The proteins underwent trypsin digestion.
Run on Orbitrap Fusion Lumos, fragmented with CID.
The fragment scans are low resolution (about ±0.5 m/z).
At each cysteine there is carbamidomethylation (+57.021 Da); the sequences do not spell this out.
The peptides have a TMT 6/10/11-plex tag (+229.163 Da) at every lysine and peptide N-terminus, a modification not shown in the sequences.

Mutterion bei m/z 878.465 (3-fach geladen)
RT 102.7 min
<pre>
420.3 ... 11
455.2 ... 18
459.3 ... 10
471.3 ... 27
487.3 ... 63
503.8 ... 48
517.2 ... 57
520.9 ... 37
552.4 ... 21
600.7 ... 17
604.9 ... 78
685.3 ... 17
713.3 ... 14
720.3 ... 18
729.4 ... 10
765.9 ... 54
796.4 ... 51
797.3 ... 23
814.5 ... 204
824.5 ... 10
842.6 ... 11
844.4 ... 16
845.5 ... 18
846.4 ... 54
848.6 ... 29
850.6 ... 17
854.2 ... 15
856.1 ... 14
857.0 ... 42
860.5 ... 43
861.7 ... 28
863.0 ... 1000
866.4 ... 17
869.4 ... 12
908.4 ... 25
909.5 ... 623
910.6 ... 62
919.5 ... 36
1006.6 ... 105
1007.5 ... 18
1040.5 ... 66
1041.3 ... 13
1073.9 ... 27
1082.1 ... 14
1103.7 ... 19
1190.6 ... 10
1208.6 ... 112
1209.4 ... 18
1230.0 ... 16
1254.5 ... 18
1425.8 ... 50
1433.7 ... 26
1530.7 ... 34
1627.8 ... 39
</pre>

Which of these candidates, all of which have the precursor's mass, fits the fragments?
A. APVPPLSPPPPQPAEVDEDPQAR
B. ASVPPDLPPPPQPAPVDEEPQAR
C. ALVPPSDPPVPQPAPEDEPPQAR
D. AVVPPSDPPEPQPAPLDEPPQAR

Answer: B
Matching the b and y ions to the spectrum gives 1 for A, 22 for B, 9 for C and 2 for D.

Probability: 99%
What each peak is: 863.0 y16++; 909.5 b7; 814.5 y15++; 1208.6 y11; 1006.6 b8; 604.9 y11++; 1040.5 y9; 487.3 b3; 765.9 y14++; 796.4 b6; 1425.8 b12; 503.8 b8++; 1627.8 y15; 520.9 y9++; 919.5 y17++; 1530.7 y14; 471.3 y4; 1433.7 y13; 797.3 b6 isotope; 552.4 b9++; 1007.5 b8 isotope; 1209.4 y11 isotope; 1041.3 y9 isotope